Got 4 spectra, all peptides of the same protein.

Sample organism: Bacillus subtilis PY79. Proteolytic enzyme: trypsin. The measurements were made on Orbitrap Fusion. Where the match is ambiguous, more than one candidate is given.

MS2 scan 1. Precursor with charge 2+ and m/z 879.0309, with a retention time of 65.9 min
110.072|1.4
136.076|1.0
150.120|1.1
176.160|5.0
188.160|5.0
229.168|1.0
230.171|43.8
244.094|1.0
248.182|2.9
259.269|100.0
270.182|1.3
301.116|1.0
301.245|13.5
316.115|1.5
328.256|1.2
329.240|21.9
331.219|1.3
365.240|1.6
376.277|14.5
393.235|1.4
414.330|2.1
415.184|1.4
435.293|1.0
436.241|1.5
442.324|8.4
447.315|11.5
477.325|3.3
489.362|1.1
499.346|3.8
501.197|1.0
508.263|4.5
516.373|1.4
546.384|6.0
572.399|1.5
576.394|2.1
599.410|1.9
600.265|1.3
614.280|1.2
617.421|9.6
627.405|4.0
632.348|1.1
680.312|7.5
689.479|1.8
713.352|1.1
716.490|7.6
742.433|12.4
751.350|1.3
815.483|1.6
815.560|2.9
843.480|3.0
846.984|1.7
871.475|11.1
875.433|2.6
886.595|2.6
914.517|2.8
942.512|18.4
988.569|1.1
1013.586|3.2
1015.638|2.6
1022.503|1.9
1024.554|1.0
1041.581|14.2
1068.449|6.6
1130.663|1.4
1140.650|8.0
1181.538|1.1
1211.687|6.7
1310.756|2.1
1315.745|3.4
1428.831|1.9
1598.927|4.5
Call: (tmt)-VIGQDEAVVAVAK(tmt)
Chance of being right: 99%
Also possible: none
Peak assignments: tag ion = 230.171 | QD internal = 244.094 | AVV internal = 270.182 | GQD internal = 301.116 | a1+ = 301.245 | DEA internal = 316.115 | b1+ = 329.240 | y1+ = 376.277 | a2+ = 414.330 | DEAV internal = 415.184 | b2+ = 442.324 | y2+ = 447.315 | b3+ = 499.346 | y3+ = 546.384 | y4-H2O+ = 599.410 | y4+ = 617.421 | b4+ = 627.405 | y5+ = 716.490 | b5+ = 742.433 | y6+ = 815.560 | a6+ = 843.480 | b6+ = 871.475 | y7+ = 886.595 | a7+ = 914.517 | b7+ = 942.512 | a8+ = 1013.586 | y8+ = 1015.638 | b8-NH3+ = 1024.554 | b8+ = 1041.581 | y9+ = 1130.663 | b9+ = 1140.650 | b10+ = 1211.687 | b11+ = 1310.756 | y11+ = 1315.745 | y12+ = 1428.831

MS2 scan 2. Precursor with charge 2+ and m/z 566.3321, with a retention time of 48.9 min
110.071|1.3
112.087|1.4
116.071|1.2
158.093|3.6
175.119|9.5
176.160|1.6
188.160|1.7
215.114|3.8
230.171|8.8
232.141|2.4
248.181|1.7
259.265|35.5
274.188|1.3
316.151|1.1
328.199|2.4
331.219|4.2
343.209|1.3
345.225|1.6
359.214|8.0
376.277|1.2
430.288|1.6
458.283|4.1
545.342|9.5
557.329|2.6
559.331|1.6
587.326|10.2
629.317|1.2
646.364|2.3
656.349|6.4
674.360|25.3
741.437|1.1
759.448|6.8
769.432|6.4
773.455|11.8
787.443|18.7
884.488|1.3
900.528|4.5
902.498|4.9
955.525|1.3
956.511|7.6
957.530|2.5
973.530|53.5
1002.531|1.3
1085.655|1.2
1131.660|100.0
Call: (tmt)-EVESLIGR
Chance of being right: 99%
Also possible: none
Peak assignments: imm. R-NH3 = 112.087 | y1-NH3+ = 158.093 | y1+ = 175.119 | y2-NH3+ = 215.114 | tag ion = 230.171 | y2+ = 232.141 | VES internal = 316.151 | y3-NH3+ = 328.199 | a1+ = 331.219 | y3+ = 345.225 | b1+ = 359.214 | a2+ = 430.288 | b2+ = 458.283 | y5+ = 545.342 | parent-H2O++ = 557.329 | a3+ = 559.331 | b3+ = 587.326 | a4+ = 646.364 | b4-H2O+ = 656.349 | b4+ = 674.360 | a5+ = 759.448 | b5-H2O+ = 769.432 | y7+ = 773.455 | b5+ = 787.443 | b6+ = 900.528 | parent+ = 1131.660

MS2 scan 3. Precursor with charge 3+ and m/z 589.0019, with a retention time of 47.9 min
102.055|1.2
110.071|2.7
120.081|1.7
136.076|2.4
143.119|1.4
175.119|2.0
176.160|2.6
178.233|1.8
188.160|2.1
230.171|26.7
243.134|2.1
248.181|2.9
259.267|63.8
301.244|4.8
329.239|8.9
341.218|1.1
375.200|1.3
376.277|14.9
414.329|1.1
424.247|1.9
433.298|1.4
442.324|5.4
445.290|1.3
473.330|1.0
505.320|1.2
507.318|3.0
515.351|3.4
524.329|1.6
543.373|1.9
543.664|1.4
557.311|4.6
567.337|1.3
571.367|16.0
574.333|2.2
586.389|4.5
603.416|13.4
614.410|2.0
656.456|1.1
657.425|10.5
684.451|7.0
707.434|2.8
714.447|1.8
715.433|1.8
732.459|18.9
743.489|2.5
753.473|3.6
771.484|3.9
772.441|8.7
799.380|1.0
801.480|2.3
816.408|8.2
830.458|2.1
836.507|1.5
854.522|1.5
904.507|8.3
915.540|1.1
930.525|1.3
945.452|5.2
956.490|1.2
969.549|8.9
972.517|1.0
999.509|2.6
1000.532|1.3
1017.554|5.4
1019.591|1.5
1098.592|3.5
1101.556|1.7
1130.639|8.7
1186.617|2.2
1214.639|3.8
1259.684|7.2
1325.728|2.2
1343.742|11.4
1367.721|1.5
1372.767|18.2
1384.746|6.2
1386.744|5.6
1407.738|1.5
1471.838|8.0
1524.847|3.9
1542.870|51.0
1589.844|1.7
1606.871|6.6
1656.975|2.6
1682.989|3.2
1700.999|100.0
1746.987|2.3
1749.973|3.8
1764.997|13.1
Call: (tmt)-VIELSM(ox)DEARK(tmt)
Chance of being right: 99%
Also possible: none
Peak assignments: imm. E = 102.055 | tag ion = 230.171 | a1+ = 301.244 | b1+ = 329.239 | y1+ = 376.277 | a2+ = 414.329 | y5++ = 424.247 | b2+ = 442.324 | y2-NH3+ = 515.351 | a3+ = 543.373 | b3+ = 571.367 | y3-NH3+ = 586.389 | y3+ = 603.416 | a4+ = 656.456 | b4+ = 684.451 | y4-H2O+ = 714.447 | y4-NH3+ = 715.433 | y4+ = 732.459 | a5+ = 743.489 | b5-H2O+ = 753.473 | b5+ = 771.484 | y5-NH3+ = 830.458 | b6-CH4SO+ = 854.522 | y6-CH4SO+ = 930.525 | b7-CH4SO+ = 969.549 | y7-CH4SO+ = 1017.554 | b8-CH4SO+ = 1098.592 | y8-CH4SO+ = 1130.639 | y9-CH4SO+ = 1259.684 | b10-CH4SO+ = 1325.728 | y10-CH4SO+ = 1372.767 | parent+ = 1764.997

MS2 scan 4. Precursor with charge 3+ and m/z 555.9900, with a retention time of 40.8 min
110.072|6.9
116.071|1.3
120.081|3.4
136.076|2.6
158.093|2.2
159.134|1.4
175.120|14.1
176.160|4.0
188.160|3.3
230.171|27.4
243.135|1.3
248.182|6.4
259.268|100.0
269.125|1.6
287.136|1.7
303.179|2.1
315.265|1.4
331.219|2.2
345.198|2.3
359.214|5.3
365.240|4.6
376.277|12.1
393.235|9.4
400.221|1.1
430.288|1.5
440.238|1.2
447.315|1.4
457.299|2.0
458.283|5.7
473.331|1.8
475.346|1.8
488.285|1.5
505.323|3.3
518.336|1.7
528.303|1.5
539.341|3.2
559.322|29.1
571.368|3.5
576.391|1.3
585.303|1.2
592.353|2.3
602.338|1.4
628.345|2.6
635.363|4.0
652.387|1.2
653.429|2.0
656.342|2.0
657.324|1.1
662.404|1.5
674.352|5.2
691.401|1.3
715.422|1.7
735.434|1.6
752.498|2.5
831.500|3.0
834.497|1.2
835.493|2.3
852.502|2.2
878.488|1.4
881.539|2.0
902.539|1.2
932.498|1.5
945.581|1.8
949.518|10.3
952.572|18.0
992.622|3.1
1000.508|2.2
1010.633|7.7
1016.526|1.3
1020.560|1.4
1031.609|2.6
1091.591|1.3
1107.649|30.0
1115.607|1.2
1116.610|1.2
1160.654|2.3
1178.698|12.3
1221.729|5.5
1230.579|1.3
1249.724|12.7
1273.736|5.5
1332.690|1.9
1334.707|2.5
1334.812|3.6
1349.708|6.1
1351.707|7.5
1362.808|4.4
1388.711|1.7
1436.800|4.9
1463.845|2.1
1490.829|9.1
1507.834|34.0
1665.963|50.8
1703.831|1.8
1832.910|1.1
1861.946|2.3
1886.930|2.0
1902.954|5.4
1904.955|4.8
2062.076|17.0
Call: (tmt)-YIEK(tmt)DAALER
Chance of being right: 99%
Also possible: none
Peak assignments: imm. Y = 136.076 | y1-NH3+ = 158.093 | y1+ = 175.120 | tag ion = 230.171 | y2-NH3+ = 287.136 | a1+ = 365.240 | b1+ = 393.235 | y3-NH3+ = 400.221 | y4+ = 488.285 | y5+ = 559.322 | EK(tmt)D internal = 602.338 | b3+ = 635.363 | y6-H2O+ = 656.342 | y6-NH3+ = 657.324 | y6+ = 674.352 | IEK(tmt)D internal = 715.422 | b4+ = 992.622 | y7+ = 1031.609 | b5+ = 1107.649 | y8+ = 1160.654 | b6+ = 1178.698 | a7+ = 1221.729 | b7+ = 1249.724 | y9+ = 1273.736 | a8+ = 1334.812 | b8+ = 1362.808 | parent+ = 1665.963

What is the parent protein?
Negative regulator of genetic competence ClpC/MecB (clpC, P37571).

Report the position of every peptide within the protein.
EVESLIGR (63-70), VIELSMDEARK (87-97), YIEKDAALER (323-332), VIGQDEAVVAVAK (510-522).

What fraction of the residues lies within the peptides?
The peptides cover 42 of the 810 residues, i.e. 5%.